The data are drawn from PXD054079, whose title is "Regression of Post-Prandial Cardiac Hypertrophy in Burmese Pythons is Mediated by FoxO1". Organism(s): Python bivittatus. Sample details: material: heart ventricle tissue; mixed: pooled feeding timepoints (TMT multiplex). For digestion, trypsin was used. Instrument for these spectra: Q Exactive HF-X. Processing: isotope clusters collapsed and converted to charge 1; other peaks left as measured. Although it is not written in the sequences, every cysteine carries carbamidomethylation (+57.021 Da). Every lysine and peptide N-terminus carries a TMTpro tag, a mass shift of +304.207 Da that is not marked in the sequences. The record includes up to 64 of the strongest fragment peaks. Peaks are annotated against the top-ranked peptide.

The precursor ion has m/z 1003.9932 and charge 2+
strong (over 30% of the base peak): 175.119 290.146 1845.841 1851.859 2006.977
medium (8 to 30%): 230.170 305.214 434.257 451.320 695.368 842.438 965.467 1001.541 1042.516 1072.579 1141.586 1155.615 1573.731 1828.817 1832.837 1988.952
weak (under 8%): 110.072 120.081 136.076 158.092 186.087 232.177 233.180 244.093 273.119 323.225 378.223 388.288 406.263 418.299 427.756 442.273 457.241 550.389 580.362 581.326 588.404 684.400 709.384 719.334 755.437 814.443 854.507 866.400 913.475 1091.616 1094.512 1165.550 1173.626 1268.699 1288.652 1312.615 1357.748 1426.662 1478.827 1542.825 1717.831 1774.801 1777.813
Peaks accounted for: 175.119 -> y1 | 290.146 -> y2 | 719.334 -> y6 | 866.400 -> y7 | 965.467 -> y8 | 1094.512 -> y9 | 1165.550 -> y10 | 1312.615 -> y11 | 1426.662 -> y12 | 1573.731 -> y13 | 434.257 -> b1 | 581.326 -> b2 | 695.368 -> b3 | 842.438 -> b4 | 913.475 -> b5 | 1042.516 -> b6 | 1141.586 -> b7 | 1288.652 -> b8 | 1717.831 -> b12 | 158.092 -> y1-NH3 | 273.119 -> y2-NH3 | 406.263 -> a1 | 814.443 -> a4 | 2006.977 -> p | 120.081 -> immonium F | 305.214 -> tag ion
Peptide matches: {"EFNFAEVFSQVDDR": 0.99}
Calculated monoisotopic mass: 2005.9706 Da; Precursor mass error: +0.6 ppm; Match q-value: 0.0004; From protein: Secernin-1 isoform X1 (SCRN1, A0A9F2QWU1); Residues: 219-232; Organism: Python bivittatus; Precursor neutral mass: 2005.972 Da